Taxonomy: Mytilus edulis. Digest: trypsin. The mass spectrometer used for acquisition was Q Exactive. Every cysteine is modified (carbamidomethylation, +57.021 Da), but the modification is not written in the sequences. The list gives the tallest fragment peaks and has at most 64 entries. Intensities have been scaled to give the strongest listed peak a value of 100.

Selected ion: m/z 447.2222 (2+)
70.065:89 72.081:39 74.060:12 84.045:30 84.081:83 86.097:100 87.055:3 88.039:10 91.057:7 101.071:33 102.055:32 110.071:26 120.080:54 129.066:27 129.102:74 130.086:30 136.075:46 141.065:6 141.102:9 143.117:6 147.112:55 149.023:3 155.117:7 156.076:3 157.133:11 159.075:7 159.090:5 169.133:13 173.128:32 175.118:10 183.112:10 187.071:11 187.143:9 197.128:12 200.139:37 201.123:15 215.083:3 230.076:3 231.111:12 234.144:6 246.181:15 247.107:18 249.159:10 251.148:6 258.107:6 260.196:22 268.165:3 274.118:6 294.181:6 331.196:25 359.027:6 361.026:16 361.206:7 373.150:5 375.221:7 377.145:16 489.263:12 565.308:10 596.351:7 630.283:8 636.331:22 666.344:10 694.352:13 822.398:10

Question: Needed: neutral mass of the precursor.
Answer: By the relation M = (m/z − 1.00728) × 2, M is 892.430 Da.

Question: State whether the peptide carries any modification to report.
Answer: None to report.

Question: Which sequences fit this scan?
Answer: AGEFNDLK
Assignment confidence: 99%

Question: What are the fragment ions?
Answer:
ion	m/z
immonium L/I	86.097
immonium K-17	84.081
y1-18	129.102
y1	147.112
immonium F	120.080
a2	101.071
immonium E	102.055
y1-17	130.086
immonium E-18	84.045
b2	129.066
y2	260.196
y5	636.331
FND internal	377.145
y4	489.263
immonium D	88.039
y7	822.398
y3	375.221
b3	258.107
immonium N	87.055

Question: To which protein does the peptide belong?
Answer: DECR1 (MEDL_25847, A0A8S3S4K5), residues 309 to 316.

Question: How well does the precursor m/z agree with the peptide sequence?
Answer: The mass error is +0.9 ppm, as the calculated m/z is 447.2218.